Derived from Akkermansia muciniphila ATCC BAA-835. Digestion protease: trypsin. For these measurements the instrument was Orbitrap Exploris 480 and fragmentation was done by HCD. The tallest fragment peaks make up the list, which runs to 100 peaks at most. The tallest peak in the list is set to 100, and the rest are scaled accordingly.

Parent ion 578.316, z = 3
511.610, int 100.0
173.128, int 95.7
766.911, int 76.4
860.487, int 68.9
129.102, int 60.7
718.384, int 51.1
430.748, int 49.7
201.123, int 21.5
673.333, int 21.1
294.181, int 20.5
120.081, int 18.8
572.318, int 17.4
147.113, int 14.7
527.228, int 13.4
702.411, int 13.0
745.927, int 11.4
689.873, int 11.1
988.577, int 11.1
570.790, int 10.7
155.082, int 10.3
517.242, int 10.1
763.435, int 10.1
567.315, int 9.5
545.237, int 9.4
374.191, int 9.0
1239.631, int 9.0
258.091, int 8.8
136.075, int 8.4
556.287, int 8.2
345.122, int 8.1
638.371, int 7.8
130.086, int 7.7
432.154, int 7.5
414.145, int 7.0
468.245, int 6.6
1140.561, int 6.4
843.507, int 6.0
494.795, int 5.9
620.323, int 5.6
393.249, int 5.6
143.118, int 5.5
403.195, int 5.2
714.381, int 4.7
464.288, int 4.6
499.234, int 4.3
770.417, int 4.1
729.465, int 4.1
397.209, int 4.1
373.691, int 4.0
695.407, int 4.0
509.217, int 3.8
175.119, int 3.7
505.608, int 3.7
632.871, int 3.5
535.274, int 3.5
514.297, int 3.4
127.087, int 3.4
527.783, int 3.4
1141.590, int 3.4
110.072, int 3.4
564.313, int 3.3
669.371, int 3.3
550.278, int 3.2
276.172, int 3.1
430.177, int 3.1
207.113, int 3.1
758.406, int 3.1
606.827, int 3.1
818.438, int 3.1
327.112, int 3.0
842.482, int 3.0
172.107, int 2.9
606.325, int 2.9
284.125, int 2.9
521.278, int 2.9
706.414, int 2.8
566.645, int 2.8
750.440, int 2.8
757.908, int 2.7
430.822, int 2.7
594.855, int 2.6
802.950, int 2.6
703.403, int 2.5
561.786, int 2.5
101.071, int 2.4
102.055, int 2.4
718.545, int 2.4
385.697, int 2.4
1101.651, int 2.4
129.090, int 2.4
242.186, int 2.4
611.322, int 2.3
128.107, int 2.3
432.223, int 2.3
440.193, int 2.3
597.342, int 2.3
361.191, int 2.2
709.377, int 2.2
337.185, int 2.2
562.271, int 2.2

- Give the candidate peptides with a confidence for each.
  SLPGCSSLKPGELAVFK
Confidence: almost certain, 99%
Could also be: n/a

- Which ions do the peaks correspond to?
  511.610 = y15³⁺, 173.128 = a2, 766.911 = y15²⁺, 860.487 = y8, 129.102 = y1-H2O, 718.384 = y14²⁺, 430.748 = y8²⁺, 201.123 = b2, 294.181 = y2, 120.081 = imm. F, 572.318 = prec-H2O³⁺, 147.113 = y1, 527.228 = b6-H2O, 689.873 = y13²⁺, 988.577 = y9, 155.082 = int. PG, 517.242 = a6, 763.435 = y7, 567.315 = int. PGELAV, 545.237 = b6, 258.091 = int. PGC, 345.122 = int. PGCS, 638.371 = y12²⁺, 130.086 = y1-NH3, 432.154 = int. PGCSS, 468.245 = int. PGELA, 494.795 = y9²⁺, 393.249 = y3, 464.288 = y4, 397.209 = int. PGEL, 127.087 = int. PG-CO, 276.172 = y2-H2O, 758.406 = y15-H2O²⁺ 13C, 842.482 = y8-H2O, 284.125 = int. PGE, 706.414 = y6, 757.908 = y15-H2O²⁺, 594.855 = y11²⁺, 102.055 = imm. E, 242.186 = int. LK, 440.193 = b5-H2O, 709.377 = y14-H2O²⁺, 337.185 = b4-H2O